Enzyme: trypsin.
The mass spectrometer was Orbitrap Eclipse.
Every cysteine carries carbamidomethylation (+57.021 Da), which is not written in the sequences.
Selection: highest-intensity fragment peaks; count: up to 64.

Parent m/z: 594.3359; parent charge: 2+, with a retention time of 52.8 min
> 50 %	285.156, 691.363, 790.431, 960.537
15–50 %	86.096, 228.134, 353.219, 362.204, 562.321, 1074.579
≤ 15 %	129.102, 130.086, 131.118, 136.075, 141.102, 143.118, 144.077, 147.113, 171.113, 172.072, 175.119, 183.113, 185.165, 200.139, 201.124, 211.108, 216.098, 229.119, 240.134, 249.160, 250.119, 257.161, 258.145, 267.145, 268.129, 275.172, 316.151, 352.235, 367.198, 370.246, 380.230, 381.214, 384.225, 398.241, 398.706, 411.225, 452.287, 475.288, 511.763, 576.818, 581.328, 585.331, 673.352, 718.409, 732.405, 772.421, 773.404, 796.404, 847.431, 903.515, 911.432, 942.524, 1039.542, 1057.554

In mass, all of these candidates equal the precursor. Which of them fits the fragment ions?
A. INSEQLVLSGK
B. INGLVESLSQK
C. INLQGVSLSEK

Answer: B
Number of matched b and y ions: 4 for A, 13 for B and 4 for C.

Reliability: 0.99
Marked peaks: 147.113: y1; 275.172: y2; 362.204: y3; 475.288: y4; 562.321: y5; 691.363: y6; 790.431: y7; 903.515: y8; 960.537: y9; 1074.579: y10; 228.134: b2; 285.156: b3; 398.241: b4; 129.102: y1-H2O; 130.086: y1-NH3; 258.145: y2-NH3; 673.352: y6-H2O; 772.421: y7-H2O; 773.404: y7-NH3; 942.524: y9-H2O; 1057.554: y10-NH3; 211.108: b2-NH3; 267.145: b3-H2O; 268.129: b3-NH3; 380.230: b4-H2O; 381.214: b4-NH3; 200.139: a2; 257.161: a3; 370.246: a4; 585.331: p-H2O²⁺; 143.118: internal GL-CO; 144.077: internal NG-CO; 171.113: internal GL; 172.072: internal NG; 183.113: internal SL-H2O; 201.124: internal SL; 216.098: internal SQ; 229.119: internal VE; 316.151: internal VES; 384.225: internal NGLV; 86.096: L/I immonium